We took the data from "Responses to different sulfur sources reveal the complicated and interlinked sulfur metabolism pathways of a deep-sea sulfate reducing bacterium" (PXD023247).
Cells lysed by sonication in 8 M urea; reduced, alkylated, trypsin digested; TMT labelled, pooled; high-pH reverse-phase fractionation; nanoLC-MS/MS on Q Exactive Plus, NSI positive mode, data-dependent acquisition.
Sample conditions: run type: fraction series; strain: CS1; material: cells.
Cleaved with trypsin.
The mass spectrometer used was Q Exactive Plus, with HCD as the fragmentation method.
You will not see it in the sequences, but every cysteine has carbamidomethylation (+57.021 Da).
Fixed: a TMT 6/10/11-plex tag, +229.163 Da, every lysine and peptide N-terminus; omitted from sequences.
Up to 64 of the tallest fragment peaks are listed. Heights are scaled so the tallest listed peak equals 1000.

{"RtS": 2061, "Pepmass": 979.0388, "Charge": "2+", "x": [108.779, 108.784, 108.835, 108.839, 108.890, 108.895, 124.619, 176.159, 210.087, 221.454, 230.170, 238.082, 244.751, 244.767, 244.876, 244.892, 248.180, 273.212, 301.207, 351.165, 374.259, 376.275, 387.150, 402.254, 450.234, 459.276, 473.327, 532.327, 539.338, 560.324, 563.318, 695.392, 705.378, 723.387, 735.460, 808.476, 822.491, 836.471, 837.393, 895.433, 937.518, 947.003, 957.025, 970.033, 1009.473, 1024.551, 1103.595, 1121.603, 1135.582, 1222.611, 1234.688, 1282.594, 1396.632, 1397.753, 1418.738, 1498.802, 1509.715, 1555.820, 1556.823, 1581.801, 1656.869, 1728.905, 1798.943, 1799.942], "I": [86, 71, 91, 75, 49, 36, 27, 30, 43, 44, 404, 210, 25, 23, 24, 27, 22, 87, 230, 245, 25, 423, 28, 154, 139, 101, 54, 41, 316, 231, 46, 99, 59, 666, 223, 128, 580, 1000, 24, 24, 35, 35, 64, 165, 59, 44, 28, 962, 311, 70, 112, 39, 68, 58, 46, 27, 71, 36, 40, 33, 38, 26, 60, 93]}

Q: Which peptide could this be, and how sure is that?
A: ATGTYIPSDSPVYK (99%)

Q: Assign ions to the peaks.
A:
- b(6), 836.471
- y(8), 1121.603
- b(5), 723.387
- y(5), 822.491
- y(1), 376.275
- cleaved tag, 230.170
- y(2), 539.338
- b(9), 1135.582
- b(4), 560.324
- b(1), 301.207
- y(4), 735.460
- parent-H2O++, 970.033
- b(2), 402.254
- a(6), 808.476
- y(9), 1234.688
- b(3), 459.276
- a(5), 695.392
- a(1), 273.212
- b(10), 1222.611
- b(5)-H2O, 705.378
- y(10), 1397.753
- b(12), 1418.738
- y(7), 1024.551
- a(4), 532.327
- y(12) iso1, 1556.823
- y(13), 1656.869
- y(12), 1555.820
- y(6), 937.518
- b(13), 1581.801
- y(8)-H2O, 1103.595
- internal PSDS, 387.150
- y(11), 1498.802
- a(2), 374.259

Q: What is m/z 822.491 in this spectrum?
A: m/z 822.491 is assigned as y(5), that is, the last 5 residues (SPVYK), charge 1+.

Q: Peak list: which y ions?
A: y1, y2, y4, y5, y6, y7, y8, y9, y10, y11, y12 and y13.

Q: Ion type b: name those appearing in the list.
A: b1, b2, b3, b4, b5, b6, b9, b10, b12 and b13.